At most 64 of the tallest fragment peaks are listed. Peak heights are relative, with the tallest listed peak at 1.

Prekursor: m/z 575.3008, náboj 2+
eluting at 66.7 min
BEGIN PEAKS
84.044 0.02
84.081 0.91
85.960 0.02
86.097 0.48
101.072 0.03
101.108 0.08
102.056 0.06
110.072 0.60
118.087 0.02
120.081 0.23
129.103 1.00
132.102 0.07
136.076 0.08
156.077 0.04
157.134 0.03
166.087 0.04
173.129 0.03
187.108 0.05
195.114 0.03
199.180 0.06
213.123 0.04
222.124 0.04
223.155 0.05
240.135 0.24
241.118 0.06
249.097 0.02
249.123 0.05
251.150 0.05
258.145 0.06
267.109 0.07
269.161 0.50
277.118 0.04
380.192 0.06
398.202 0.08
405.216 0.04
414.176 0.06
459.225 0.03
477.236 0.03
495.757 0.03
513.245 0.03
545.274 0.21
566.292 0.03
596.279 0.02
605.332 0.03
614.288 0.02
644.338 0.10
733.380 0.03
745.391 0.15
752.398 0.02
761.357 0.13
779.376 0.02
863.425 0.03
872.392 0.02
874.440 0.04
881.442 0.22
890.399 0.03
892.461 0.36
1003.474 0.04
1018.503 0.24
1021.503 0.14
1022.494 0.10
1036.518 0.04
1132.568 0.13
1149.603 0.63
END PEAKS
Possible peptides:
- KEFTVFEHI | 0.99
Calculated monoisotopic mass: 1148.5866 Da | Error: +0.4 ppm | Explained intensity: 73% | Cleavages seen: 8 of 8 | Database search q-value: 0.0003 | From protein: Arrestin domain-containing protein 3 (ARRDC3, Q96B67) | Protein positions: 154-162 | Neutral mass: 1148.587 Da | Residues whose order the peaks leave open: none
Assignments:
  132.102 y1
  269.161 y2
  398.202 y3
  545.274 y4
  644.338 y5
  745.391 y6
  892.461 y7
  1021.503 y8
  258.145 b2
  405.216 b3
  605.332 b5
  752.398 b6
  881.442 b7
  1018.503 b8
  251.150 y2-18
  380.192 y3-18
  874.440 y7-18
  240.135 b2-18
  241.118 b2-17
  863.425 b7-18
  101.108 a1
  566.292 precursor-18^2+
  1149.603 precursor
  249.097 EH-18 internal
  249.123 FT internal
  267.109 EH internal
  277.118 EF internal
  414.176 FEH internal
  477.236 EFTV internal
  513.245 VFEH internal
  84.044 imm. E-18
  84.081 imm. K-17
  86.097 imm. L/I
  102.056 imm. E
  110.072 imm. H
  120.081 imm. F

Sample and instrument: Sampled organism(s): Homo sapiens. The study maps the MHC class I immunopeptidome of human melanoma to identify tumor antigens for immunotherapy. HLA class I-bound peptides were immunopurified and sequenced by LC-MS/MS, and the peptides were identified against sample-specific databases built from RNA-sequencing. The deposited runs come from several melanoma samples (cell lines or tumor tissues), each injected once or twice, with no treatment groups. Conditions of this sample: extract: MHC class I immunoprecipitated peptides. No protease step here; the peptides were measured undigested. The mass spectrometer was orbitrap.